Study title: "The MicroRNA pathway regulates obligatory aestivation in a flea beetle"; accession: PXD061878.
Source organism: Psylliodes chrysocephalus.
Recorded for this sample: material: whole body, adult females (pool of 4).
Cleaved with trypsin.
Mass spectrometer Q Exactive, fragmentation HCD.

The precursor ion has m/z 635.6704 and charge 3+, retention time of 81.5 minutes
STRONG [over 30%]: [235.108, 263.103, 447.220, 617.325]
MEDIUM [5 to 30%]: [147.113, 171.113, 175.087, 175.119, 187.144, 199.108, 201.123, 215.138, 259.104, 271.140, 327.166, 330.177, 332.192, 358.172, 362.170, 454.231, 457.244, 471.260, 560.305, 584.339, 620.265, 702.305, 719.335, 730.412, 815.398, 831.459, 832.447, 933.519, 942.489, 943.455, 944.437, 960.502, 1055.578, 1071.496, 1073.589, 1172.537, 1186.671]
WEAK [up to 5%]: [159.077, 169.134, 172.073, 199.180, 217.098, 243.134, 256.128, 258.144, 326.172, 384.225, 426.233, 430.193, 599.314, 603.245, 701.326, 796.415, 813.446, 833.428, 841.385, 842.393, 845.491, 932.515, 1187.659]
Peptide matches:
  DFVSGNVLIETIGLN[Deamidated]GQK, probability 0.98
Precursor mass error: +0.1 ppm; Bond coverage: 13 of 17; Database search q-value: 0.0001; Protein match: Apolipophorin (PSYICH_LOCUS3168, A0A9P0CET2); Order taken from the database: D1-F2, S4-N6, G16-Q17
Assigned peaks: 147.113: y1; 171.113: IG internal; 172.073: GN internal; 187.144: TI-CO internal; 215.138: TI internal; 235.108: a2; 243.134: IE internal; 258.144: y2-NH3; 259.104: SGN internal; 263.103: b2; 271.140: GNV internal; 332.192: y3; 358.172: VSGN internal; 362.170: b3; 384.225: GNVL internal; 430.193: y4-NH3; 447.220: y4; 560.305: y5; 603.245: b6-NH3; 617.325: y6; 620.265: b6; 701.326: b7-H2O; 702.305: b7-NH3; 719.335: b7; 730.412: y7; 813.446: y8-H2O; 815.398: b8-NH3; 831.459: y8; 942.489: y9-H2O; 960.502: y9; 1055.578: y10-H2O; 1073.589: y10; 1186.671: y11